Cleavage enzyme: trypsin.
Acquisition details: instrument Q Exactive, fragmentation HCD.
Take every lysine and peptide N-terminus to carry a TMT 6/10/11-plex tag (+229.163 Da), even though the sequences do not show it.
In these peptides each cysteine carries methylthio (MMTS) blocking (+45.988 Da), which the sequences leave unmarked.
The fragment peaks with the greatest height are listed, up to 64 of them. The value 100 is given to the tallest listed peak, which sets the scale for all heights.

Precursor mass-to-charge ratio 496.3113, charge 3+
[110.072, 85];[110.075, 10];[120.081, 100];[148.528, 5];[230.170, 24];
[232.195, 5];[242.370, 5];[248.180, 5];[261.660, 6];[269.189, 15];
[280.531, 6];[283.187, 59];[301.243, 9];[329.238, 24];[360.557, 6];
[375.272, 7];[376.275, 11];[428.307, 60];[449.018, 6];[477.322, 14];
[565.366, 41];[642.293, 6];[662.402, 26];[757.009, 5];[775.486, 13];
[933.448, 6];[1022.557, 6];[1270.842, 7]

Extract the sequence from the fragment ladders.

Precursor record: m/z 496.3113 | charge 3+ | neutral mass 1485.912 Da.

y ions read from the C-terminal end; the starting point is water plus a proton (19.018):
y1 376.275: +357.257 = K(+229.16)
y2 477.322: +101.047 = T
y4 662.402: +185.080 = a gap that may be A + N, or G + Q (this step gives no order)
y5 775.486: +113.084 = L/I
Remaining mass between the last y ion and MH+: 711.43 = a gap of unknown composition

Series: b; read from: N-terminus; start: a proton (1.007):
b1 329.238: +328.231 = V with the terminal +229.16
b2 428.307: +99.069 = V
b3 565.366: +137.059 = H

Joining the ladders at b 565.366 and y 775.486: 147.07 = F

Putting the steps together: VVHFL(185.080 Da)TK. This is not a full sequence. I and L are not distinguished.

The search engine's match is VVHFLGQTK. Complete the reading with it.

Gap 185.080 -> GQ (185.080)
The peptide's calculated mass is 1485.907 Da.

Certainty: very high
Matched peaks: 110.072: imm. H, 120.081: imm. F, 230.170: intact tag, 283.187: b3^2, 301.243: a1, 329.238: b1, 376.275: y1, 428.307: b2, 477.322: y2, 565.366: b3, 662.402: y4, 775.486: y5